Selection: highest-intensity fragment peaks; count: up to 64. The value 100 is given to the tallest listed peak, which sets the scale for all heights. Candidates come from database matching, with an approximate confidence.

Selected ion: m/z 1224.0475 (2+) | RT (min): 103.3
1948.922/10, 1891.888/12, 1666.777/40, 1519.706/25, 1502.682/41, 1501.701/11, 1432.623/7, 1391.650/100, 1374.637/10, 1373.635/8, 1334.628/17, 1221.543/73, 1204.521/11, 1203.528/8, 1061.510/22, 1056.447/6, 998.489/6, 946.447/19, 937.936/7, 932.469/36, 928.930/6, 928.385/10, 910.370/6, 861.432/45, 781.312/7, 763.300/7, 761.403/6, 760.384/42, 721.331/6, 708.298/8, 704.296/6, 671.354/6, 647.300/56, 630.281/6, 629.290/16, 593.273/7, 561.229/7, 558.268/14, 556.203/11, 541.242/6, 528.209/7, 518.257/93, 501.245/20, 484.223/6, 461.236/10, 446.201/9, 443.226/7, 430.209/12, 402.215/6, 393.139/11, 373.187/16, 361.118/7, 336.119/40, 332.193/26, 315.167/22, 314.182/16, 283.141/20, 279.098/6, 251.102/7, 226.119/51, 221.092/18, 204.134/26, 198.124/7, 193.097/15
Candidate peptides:
  GYDYGPQFQGIC(cam)EATLEGEQGK (confidence 99%)
PTMs: carbamidomethylation on C12
Formula: C106H155N27O38S
Intensity explained: 92%
Bond coverage: 18 of 21
Residues the ladder does not order: G1-Y2, P6-Q7, G21-K22
Peak identities: 193.097 [a(2)], 198.124 [internal-PQ-CO], 204.134 [y(2)], 221.092 [b(2)], 226.119 [internal-PQ], 251.102 [internal-YD-CO], 279.098 [internal-YD], 283.141 [internal-GPQ], 314.182 [y(3)-H2O], 315.167 [y(3)-NH3], 332.193 [y(3)], 336.119 [b(3)], 361.118 [internal-C(cam)EA], 373.187 [internal-PQF], 430.209 [internal-GPQF], 443.226 [y(4)-H2O], 446.201 [internal-YGPQ], 461.236 [y(4)], 501.245 [internal-PQFQ], 518.257 [y(5)], 528.209 [a(5)], 556.203 [b(5)], 558.268 [internal-PQFQG], 629.290 [y(6)-H2O], 647.300 [y(6)], 671.354 [internal-PQFQGI], 760.384 [y(7)], 763.300 [b(7)-H2O], 781.312 [b(7)], 861.432 [y(8)], 910.370 [b(8)-H2O], 928.385 [b(8)], 932.469 [y(9)], 937.936 [y(17)-NH3++], 946.447 [y(17)++], 1056.447 [b(9)], 1061.510 [y(10)], 1203.528 [y(11)-H2O], 1204.521 [y(11)-NH3], 1221.543 [y(11)], 1334.628 [y(12)], 1373.635 [y(13)-H2O], 1374.637 [y(13)-H2O M+1], 1391.650 [y(13)], 1501.701 [y(14)-H2O], 1502.682 [y(14)-NH3], 1519.706 [y(14)], 1666.777 [y(15)], 1891.888 [y(17)], 1948.922 [y(18)]

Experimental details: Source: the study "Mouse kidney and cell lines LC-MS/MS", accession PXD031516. Sample species: Mus musculus. Recorded for this sample: genotype: wild type. Proteolytic enzyme: trypsin. Which fragmentation method? HCD.